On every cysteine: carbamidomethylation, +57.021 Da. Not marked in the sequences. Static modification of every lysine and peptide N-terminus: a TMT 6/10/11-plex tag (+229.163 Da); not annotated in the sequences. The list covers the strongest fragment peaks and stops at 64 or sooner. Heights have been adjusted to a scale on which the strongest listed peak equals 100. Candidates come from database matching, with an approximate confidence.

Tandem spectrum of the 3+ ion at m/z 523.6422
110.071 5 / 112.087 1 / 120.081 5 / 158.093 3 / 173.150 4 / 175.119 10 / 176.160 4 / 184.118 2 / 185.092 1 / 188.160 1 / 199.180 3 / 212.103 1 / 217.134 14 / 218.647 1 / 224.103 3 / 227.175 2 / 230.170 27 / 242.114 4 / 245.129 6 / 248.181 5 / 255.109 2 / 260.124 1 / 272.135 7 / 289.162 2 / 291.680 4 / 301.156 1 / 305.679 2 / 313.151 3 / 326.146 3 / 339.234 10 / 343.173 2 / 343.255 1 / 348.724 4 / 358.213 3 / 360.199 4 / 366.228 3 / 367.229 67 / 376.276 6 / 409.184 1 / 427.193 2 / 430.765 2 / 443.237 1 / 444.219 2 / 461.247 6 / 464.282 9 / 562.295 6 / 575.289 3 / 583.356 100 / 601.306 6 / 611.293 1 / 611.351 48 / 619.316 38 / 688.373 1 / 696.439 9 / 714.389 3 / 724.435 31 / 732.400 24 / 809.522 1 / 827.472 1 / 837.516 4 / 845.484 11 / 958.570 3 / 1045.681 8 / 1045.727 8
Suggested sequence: HPFLLLGTTANR (prob. 0.99)
Modifications: only the fixed ones
Molecular formula: C69[13C]4H118N19[15N]O18
Mass error: +0.6 ppm
Backbone bonds with an ion: 11 of 11
Protein: Mannose-1-phosphate guanylyltransferase regulatory subunit alpha (GMPPA, Q96IJ6)
Species: Homo sapiens
Observed mass: 1567.905 Da
Order not fixed by the main ion series: none
Ions assigned: [(110.07, "imm(H)"), (112.09, "imm(R-NH3)"), (120.08, "imm(F)"), (158.09, "y(1)-NH3"), (175.12, "y(1)"), (184.12, "b(1)²⁺"), (199.18, "int(LL-CO)"), (217.13, "int(PF-CO)"), (227.18, "int(LL)"), (230.17, "tag ion"), (242.11, "int(GTT-H2O)"), (245.13, "int(PF)"), (260.12, "int(GTT)"), (272.14, "y(2)-NH3"), (289.16, "y(2)"), (301.16, "y(6)-H2O²⁺"), (339.23, "a(1)"), (343.17, "y(3)-NH3"), (358.21, "int(PFL)"), (360.20, "y(3)"), (367.23, "b(1)"), (443.24, "y(4)-H2O"), (444.22, "y(4)-NH3"), (461.25, "y(4)"), (464.28, "b(2)"), (562.30, "y(5)"), (583.36, "a(3)"), (601.31, "y(6)-H2O"), (611.35, "b(3)"), (619.32, "y(6)"), (696.44, "a(4)"), (714.39, "y(7)-H2O"), (724.44, "b(4)"), (732.40, "y(7)"), (809.52, "a(5)"), (827.47, "y(8)-H2O"), (837.52, "b(5)"), (845.48, "y(8)"), (958.57, "y(9)")]

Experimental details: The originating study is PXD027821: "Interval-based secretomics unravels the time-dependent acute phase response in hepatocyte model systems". The sample analysed here came from Homo sapiens. Sample details: material: secretome (cell culture supernatant). Proteolysis was carried out with trypsin. Spectra were acquired on Q Exactive.